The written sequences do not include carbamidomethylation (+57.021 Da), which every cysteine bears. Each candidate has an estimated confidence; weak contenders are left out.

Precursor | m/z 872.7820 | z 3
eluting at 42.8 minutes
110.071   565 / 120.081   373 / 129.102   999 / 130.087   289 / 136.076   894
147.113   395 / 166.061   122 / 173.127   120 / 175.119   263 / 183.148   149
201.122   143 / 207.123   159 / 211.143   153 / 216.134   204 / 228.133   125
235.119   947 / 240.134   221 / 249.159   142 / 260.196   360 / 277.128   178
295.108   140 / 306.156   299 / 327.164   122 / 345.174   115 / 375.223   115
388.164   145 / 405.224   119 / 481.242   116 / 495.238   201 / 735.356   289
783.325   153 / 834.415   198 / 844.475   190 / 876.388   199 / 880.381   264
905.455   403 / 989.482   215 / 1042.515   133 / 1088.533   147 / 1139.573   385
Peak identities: y1 = 147.113; y2 = 260.196; y3 = 375.223; y7 = 735.356; y8 = 834.415; y9 = 905.455; y10 = 1042.515; y11 = 1139.573; b4 = 345.174; b8 = 876.388; b9 = 989.482; b9^2 = 495.238; b10 = 1088.533; y1-18 = 129.102; y1-17 = 130.087; b3-18 = 240.134; b4-18 = 327.164; b5-18^2 = 228.133; internal SI-28 = 173.127; internal IP-28 = 183.148; internal SI = 201.122; internal PH-28 = 207.123; internal IP = 211.143; internal SK = 216.134; internal PH = 235.119; internal PHA = 306.156; internal CNL = 388.164; internal PHAV = 405.224; imm(H) = 110.071; imm(Y) = 136.076
Call: GSISKECNLVYLIPHAVGSSEDLK
Confidence: very strong, 99%
Elemental formula: C114H186N30O38S | Precursor error: -0.9 ppm | Cleavages seen: 12 of 23

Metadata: Recorded for this sample: run type: standard. Fragmentation by HCD. Origin: chemical peptide synthesis.